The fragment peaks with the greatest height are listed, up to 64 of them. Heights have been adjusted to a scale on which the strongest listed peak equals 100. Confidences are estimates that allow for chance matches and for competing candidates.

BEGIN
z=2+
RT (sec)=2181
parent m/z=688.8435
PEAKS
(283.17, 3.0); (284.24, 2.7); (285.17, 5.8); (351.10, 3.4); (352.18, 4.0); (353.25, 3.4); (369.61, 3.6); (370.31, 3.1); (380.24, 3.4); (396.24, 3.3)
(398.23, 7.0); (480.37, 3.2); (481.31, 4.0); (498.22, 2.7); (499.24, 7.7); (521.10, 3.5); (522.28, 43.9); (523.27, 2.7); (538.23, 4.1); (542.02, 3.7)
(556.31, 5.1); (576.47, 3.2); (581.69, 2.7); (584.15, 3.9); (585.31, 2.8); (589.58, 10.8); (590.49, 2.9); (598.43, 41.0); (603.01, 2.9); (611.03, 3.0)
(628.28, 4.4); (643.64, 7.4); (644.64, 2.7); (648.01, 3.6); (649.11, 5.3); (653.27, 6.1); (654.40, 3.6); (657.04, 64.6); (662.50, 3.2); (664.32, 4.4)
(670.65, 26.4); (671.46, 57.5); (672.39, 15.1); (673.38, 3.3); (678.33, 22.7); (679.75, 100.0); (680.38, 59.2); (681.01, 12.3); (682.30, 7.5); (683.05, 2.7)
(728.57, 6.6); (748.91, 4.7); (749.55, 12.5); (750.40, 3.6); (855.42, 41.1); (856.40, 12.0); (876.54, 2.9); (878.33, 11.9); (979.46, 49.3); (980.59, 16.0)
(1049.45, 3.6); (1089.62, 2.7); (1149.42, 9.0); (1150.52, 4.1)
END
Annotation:
* 522.28 = y(4)
* 678.33 = y(5) +R
* 749.55 = y(6) +A
* 878.33 = y(7) +E
* 979.46 = y(8) +T
* 1149.42 = y(10) +GI
* 285.17 = b(3) +LNG
* 398.23 = b(4) +I
* 499.24 = b(5) +T
* 628.28 = b(6) +E
* 855.42 = b(8) +AR
* 598.43 = b(11)(2+) +PNE
* 380.24 = b(4)-18
* 481.31 = b(5)-18
* 682.30 = b(7)-17
* 1049.45 = b(10)-17
* 370.31 = a(4)
* 679.75 = precursor-18(2+)
* 523.27 = y(4) iso1
* 750.40 = y(6) iso1
* 856.40 = b(8) iso1
* 980.59 = y(8) iso1
* 1150.52 = y(10) iso1
Sequences that fit:
1) LNGITEARPNEY | 99%
Chemical formula: C59H93N17O21
Precursor error: -0.5 ppm
Matched intensity: 53%
Cleavages seen: 8 of 11
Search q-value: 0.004
Protein match: Putative endopeptidase (SAMN02745229_03745, A0A1M6EM26)
Residues: 347-358
Measured neutral mass: 1375.672 Da
Termini: one end was not made by the enzyme
Stretches of unproven order: L1-N2, P9-E11

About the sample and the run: Sample details: medium: YCFA medium. Protease used: trypsin. MS/MS fragmentation: CID. Low-resolution MS/MS; allow 0.5 m/z on fragment masses.